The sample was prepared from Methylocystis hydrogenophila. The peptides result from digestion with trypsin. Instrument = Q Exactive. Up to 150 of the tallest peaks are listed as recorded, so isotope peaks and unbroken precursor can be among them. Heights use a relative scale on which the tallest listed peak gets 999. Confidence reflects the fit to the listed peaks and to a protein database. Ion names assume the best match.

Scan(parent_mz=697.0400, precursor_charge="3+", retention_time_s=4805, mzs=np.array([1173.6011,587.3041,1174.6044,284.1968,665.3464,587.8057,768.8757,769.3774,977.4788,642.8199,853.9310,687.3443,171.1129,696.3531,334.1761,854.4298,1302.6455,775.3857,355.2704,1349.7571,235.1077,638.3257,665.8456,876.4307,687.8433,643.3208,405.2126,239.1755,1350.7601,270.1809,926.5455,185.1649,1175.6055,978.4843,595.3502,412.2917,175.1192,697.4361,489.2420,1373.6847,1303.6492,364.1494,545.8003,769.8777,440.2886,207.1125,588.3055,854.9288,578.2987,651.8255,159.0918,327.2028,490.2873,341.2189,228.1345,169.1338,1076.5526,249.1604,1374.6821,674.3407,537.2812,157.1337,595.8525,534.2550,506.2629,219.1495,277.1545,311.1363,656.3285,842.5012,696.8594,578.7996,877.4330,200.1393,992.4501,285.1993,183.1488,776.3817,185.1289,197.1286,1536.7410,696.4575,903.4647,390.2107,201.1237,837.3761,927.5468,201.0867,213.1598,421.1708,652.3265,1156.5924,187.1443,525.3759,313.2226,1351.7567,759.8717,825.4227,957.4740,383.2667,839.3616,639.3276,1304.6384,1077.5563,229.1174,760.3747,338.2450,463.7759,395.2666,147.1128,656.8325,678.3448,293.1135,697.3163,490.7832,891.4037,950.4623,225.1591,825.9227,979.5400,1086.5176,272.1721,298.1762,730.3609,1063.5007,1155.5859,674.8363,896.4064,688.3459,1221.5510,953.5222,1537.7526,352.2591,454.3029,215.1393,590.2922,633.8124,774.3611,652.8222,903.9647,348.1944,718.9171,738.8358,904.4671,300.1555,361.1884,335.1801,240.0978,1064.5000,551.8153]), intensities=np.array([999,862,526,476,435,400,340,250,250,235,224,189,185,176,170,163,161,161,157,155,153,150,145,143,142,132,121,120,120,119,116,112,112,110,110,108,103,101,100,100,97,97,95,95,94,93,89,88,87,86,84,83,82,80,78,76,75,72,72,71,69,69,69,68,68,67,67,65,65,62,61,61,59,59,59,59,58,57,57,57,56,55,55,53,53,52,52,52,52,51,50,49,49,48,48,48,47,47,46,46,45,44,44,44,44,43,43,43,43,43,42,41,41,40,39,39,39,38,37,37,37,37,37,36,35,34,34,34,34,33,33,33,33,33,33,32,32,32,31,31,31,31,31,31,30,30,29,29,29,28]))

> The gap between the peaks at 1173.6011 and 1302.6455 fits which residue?
The gap comes to 129.0444. The residue that fits is glutamate (E), residue mass 129.0426.

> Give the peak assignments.
175.1192 → y1+ +R
390.2107 → y3+ +SQ
537.2812 → y4+ +F
638.3257 → y5+ +T
775.3857 → y6+ +H
876.4307 → y7+ +T
977.4788 → y8+ +T
489.2420 → y8++
1076.5526 → y9+ +V
1173.6011 → y10+ +P
587.3041 → y10++
1302.6455 → y11+ +E
651.8255 → y11++
1373.6847 → y12+ +A
687.3443 → y12++
1536.7410 → y13+ +Y
768.8757 → y13++
825.4227 → y14++ +I
853.9310 → y15++ +G
903.4647 → y16++ +V
171.1129 → b2+ +LG
284.1968 → b3+ +L
383.2667 → b4+ +V
440.2886 → b5+ +G
1155.5859 → y10-H2O+
578.2987 → y10-H2O++
642.8199 → y11-H2O++
678.3448 → y12-H2O++
759.8717 → y13-H2O++
355.2704 → a4+
412.2917 → a5+
169.1338 → internal PV-CO
185.1649 → internal LV-CO
197.1286 → internal PV
201.0867 → internal AE
201.1237 → internal VT
207.1125 → internal YA-CO
213.1598 → internal LV
235.1077 → internal YA
249.1604 → internal IY-CO
270.1809 → internal GLV
277.1545 → internal IY
298.1762 → internal PVT
327.2028 → internal GLVG
334.1761 → internal GIY
348.1944 → internal IYA
364.1494 → internal YAE
405.2126 → internal GIYA
285.1993 → b3+ M+1
335.1801 → internal GIY M+1
578.7996 → y10-H2O++ M+1
587.8057 → y10++ M+1
588.3055 → y10++ M+2
639.3276 → y5+ M+1
643.3208 → y11-H2O++ M+1
652.3265 → y11++ M+1
652.8222 → y11++ M+2
687.8433 → y12++ M+1
688.3459 → y12++ M+2
760.3747 → y13-H2O++ M+1
769.3774 → y13++ M+1
769.8777 → y13++ M+2
825.9227 → y14++ M+1
854.4298 → y15++ M+1
854.9288 → y15++ M+2
877.4330 → y7+ M+1
903.9647 → y16++ M+1
904.4671 → y16++ M+2
978.4843 → y8+ M+1
1077.5563 → y9+ M+1
1156.5924 → y10-H2O+ M+1
1174.6044 → y10+ M+1
1175.6055 → y10+ M+2
1303.6492 → y11+ M+1
1374.6821 → y12+ M+1
1537.7526 → y13+ M+1

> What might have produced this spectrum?
LGLVGIYAEPVTTHTFSQR
Probability: 99%

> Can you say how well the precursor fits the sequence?
The error is -1.1 ppm, given a calculated m/z of 697.0407.

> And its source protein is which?
N-acetyltransferase domain-containing protein (F7D13_15055, A0ABX6EMX8, Methylocystis rosea), residues 251 to 269 (shared; other genes: 1).